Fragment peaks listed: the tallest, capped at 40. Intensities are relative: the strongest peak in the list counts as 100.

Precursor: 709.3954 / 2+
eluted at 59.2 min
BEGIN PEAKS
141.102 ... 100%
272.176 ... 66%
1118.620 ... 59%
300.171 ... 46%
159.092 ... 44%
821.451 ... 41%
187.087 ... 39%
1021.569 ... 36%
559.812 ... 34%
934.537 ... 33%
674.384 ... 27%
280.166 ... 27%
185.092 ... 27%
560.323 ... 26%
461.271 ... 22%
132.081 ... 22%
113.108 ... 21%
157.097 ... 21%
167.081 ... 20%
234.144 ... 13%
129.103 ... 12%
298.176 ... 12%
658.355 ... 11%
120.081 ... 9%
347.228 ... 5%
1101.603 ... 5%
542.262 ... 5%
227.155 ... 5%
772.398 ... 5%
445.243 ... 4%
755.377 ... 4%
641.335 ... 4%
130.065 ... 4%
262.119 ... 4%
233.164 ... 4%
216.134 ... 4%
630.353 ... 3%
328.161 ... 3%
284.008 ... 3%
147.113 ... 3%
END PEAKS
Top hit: IWPSLFNVNLSK [very strong]
Modifications: none; Formula: C68H104N16O17; Calculated mass: 1416.7765 Da; Precursor error: -0.2 ppm; Explained intensity: 71%; From protein: Ligand-gated cation channel ZACN (ZACN, Q401N2); Taxon: Homo sapiens; Order not fixed by the main ion series: I1-W2, N7-V8
Peak identities:
BEGIN PEAKS
141.102 ... 100% unassigned
272.176 ... 66% a2
1118.620 ... 59% y10
300.171 ... 46% b2
159.092 ... 44% W immonium
821.451 ... 41% y7
187.087 ... 39% unassigned
1021.569 ... 36% y9
559.812 ... 34% y10^2+
934.537 ... 33% y8
674.384 ... 27% y6
280.166 ... 27% internal PSL-H2O
185.092 ... 27% internal PS
560.323 ... 26% unassigned
461.271 ... 22% y4
132.081 ... 22% unassigned
113.108 ... 21% unassigned
157.097 ... 21% internal PS-CO
167.081 ... 20% internal PS-H2O
234.144 ... 13% y2
129.103 ... 12% y1-H2O
298.176 ... 12% internal PSL
658.355 ... 11% internal PSLFNV
120.081 ... 9% F immonium
347.228 ... 5% y3
1101.603 ... 5% y10-NH3
542.262 ... 5% unassigned
227.155 ... 5% unassigned
772.398 ... 5% unassigned
445.243 ... 4% internal PSLF
755.377 ... 4% unassigned
641.335 ... 4% unassigned
130.065 ... 4% unassigned
262.119 ... 4% internal FN
233.164 ... 4% unassigned
216.134 ... 4% y2-H2O
630.353 ... 3% unassigned
328.161 ... 3% internal NVN
284.008 ... 3% unassigned
147.113 ... 3% y1
END PEAKS

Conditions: The sample material stems from Homo sapiens. Fragmentation was done with HCD.